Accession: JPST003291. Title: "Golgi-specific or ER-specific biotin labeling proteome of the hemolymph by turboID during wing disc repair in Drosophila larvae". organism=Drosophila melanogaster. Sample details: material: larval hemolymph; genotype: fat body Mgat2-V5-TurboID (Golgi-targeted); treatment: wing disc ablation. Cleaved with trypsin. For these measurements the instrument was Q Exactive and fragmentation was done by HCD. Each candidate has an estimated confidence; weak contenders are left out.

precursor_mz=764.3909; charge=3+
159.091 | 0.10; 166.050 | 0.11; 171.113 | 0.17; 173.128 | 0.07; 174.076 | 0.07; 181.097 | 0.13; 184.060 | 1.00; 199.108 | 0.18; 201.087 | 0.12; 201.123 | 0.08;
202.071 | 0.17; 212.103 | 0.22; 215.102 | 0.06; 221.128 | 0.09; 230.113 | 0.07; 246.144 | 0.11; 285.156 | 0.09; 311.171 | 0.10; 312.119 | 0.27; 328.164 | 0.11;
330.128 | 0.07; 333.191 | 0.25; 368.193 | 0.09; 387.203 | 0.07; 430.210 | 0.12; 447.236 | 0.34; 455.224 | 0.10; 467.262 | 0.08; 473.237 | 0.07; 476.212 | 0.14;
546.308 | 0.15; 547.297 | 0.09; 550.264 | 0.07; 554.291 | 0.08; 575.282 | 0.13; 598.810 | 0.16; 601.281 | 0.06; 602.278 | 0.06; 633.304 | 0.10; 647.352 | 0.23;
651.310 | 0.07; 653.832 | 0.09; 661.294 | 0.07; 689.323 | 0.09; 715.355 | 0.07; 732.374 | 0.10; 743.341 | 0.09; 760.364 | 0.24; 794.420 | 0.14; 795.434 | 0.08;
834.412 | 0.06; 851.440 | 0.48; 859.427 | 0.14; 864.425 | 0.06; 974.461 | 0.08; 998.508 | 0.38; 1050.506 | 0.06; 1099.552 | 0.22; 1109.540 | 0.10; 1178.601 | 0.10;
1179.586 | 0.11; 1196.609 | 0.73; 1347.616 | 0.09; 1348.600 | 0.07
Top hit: VDFGGVNAVDSSAQLLSGVQTVQ
Estimated confidence: good, 90%
Not ruled out: nothing close
Elemental formula: C98H159N27O36 | Bonds covered: 9 of 22 | From protein: Fondue, isoform B (fon, Q9VIX7) | Observed mass: 2290.151 Da | Cleavage: one end was not made by the enzyme | Residues the ladder does not order: V1-D2, F3-G5, S11-Q14, L15-T21, V22-Q23
Fragment matches: y2 (246.14) | b2 (215.10) | b5 (476.21) | b6 (575.28) | b7 (689.32) | b8 (760.36) | b9 (859.43) | b10 (974.46) | b14 (1347.62) | b8-NH3 (743.34)